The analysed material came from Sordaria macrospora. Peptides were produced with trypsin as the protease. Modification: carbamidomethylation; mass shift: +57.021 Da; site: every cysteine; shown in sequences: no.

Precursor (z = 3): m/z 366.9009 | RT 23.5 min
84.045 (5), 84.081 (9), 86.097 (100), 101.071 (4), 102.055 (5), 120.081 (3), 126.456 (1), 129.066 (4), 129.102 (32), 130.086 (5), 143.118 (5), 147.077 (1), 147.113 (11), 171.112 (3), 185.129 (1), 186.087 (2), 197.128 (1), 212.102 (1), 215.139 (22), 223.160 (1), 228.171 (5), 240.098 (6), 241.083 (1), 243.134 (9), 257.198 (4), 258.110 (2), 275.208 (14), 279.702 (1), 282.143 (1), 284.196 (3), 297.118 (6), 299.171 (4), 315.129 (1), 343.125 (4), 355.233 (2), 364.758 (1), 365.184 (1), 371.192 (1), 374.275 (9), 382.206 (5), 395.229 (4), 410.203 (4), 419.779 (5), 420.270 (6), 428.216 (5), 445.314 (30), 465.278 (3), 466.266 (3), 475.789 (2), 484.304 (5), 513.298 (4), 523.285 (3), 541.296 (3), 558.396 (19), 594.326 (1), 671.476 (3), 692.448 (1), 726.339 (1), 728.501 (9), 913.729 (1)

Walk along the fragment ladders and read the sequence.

Neutral precursor mass: 1097.681 Da, from m/z 366.9009 at charge 3+.

y ladder (C-terminus first), start = water + proton (19.018):
y1 147.113: +128.095 = K
y2 275.208: +128.095 = K
y3 374.275: +99.067 = V
y4 445.314: +71.039 = A
y5 558.396: +113.082 = L/I
y6 671.476: +113.080 = L/I
y7 728.501: +57.025 = G
Mass difference, last y ion to MH+: 370.19 = an unassigned stretch

For the b series, read from the N-terminus and start from a proton (1.007):
b2 243.134: +242.127 = possibly E + L/I, or K + N
b3 371.192: +128.058 = Q
b4 428.216: +57.024 = G
b5 541.296: +113.080 = L/I

So far the sequence reads <gap 242.127>QGLLAVKK, with masses in place of the unread parts. L is written for L/I.

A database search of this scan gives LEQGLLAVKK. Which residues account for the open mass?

242.127: LE, 242.127 by calculation
Whole peptide: calculated 1097.681 Da, measured 1097.681.

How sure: very strong
Annotated peaks: {"147.113": "y1", "275.208": "y2", "374.275": "y3", "445.314": "y4", "223.160": "y4^2", "558.396": "y5", "279.702": "y5^2", "671.476": "y6", "728.501": "y7", "364.758": "y7^2", "243.134": "b2", "371.192": "b3", "428.216": "b4", "541.296": "b5", "129.102": "y1-H2O", "130.086": "y1-NH3", "257.198": "y2-H2O", "420.270": "y8-NH3^2", "484.304": "y9-H2O^2", "410.203": "b4-H2O", "523.285": "b5-H2O", "215.139": "a2", "513.298": "a5", "143.118": "internal-GL-CO", "171.112": "internal-GL", "185.129": "internal-LA", "186.087": "internal-QG", "228.171": "internal-VK", "240.098": "internal-EQ-H2O", "258.110": "internal-EQ", "284.196": "internal-GLL", "297.118": "internal-EQG-H2O", "299.171": "internal-QGL", "315.129": "internal-EQG", "355.233": "internal-GLLA", "84.045": "imm E-H2O", "84.081": "imm K-NH3", "86.097": "imm L/I", "101.071": "imm Q", "102.055": "imm E"}